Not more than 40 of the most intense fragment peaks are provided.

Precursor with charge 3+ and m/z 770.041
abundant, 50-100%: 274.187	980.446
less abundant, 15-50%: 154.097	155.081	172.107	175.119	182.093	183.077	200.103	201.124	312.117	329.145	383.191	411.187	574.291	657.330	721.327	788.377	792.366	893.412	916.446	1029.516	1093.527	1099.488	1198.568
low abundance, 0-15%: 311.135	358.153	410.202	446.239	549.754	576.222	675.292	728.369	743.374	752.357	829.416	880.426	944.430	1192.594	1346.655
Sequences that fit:
1. QAEVLGYHAM(ox)VLSTAM(ox)QGDVR, confident, 99%
Modifications: oxidation on M10 and oxidation on M16 | Calculated mass: 2307.0988 Da | Intensity explained: 78% | Cleavages seen: 12 of 20 | Protein: Glycerate kinase (Glyctk, Q0VGK3) | Protein positions: 322-342 | Organism: Rattus norvegicus
Assignments:
- a2, 172.107
- y1, 175.119
- b2-H2O, 182.093
- b2-NH3, 183.077
- b2, 200.103
- int LS, 201.124
- y2, 274.187
- b3-H2O, 311.135
- b3-NH3, 312.117
- b3, 329.145
- int GYH, 358.153
- b4-H2O, 410.202
- b4-NH3, 411.187
- y4, 446.239
- b10-H2O++, 549.754
- y5, 574.291
- y6-CH4SO, 657.330
- y6, 721.327
- y7-CH4SO, 728.369
- b7-H2O, 743.374
- y7, 792.366
- y8-CH4SO, 829.416
- b8-H2O, 880.426
- y8, 893.412
- y9-CH4SO, 916.446
- y9, 980.446
- y10, 1093.527
- b10-NH3, 1099.488
- y11, 1192.594

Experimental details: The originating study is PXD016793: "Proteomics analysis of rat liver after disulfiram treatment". This sample is of Rattus norvegicus origin. The sample: strain: Sprague-Dawley; material: liver; treatment: none (standard diet alone); dose: 0 mg/kg body weight; medium: standard diet; time: 12 weeks. Peptides were generated by digestion with trypsin. Acquired on Q Exactive with HCD.